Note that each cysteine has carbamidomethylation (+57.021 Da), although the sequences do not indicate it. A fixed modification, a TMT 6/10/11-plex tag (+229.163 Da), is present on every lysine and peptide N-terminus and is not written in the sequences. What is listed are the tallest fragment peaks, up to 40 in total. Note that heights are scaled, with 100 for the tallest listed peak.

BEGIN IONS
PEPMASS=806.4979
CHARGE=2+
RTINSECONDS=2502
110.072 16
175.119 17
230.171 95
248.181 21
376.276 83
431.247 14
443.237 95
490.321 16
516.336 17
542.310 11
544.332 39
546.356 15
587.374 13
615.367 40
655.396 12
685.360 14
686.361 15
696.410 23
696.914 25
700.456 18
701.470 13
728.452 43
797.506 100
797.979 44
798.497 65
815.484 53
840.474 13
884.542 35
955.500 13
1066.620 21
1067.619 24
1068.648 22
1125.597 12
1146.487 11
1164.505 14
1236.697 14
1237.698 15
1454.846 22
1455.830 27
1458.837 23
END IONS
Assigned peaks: 376.28 -> y1, 490.32 -> y2, 700.46 -> y4, 797.51 -> y5, 884.54 -> y6, 431.25 -> b2, 544.33 -> b3, 615.37 -> b4, 728.45 -> b5, 815.48 -> b6, 516.34 -> a3, 587.37 -> a4, 797.98 -> p-NH3++, 230.17 -> intact tag
Candidates:
- SNLALSPPLNK | 99%
Elemental formula: C67[13C]8H128N16[15N]2O20
Share of listed intensity explained: 52%
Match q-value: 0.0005
Protein's organism: Rattus norvegicus

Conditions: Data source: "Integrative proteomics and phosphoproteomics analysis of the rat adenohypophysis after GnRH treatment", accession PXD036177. The sample was sourced from Rattus norvegicus. Experimental condition: material: adenohypophysis; multiplexed conditions: negative control and GnRH (gonadorelin) treated. Protease used: trypsin. These are HCD spectra acquired on Q Exactive HF.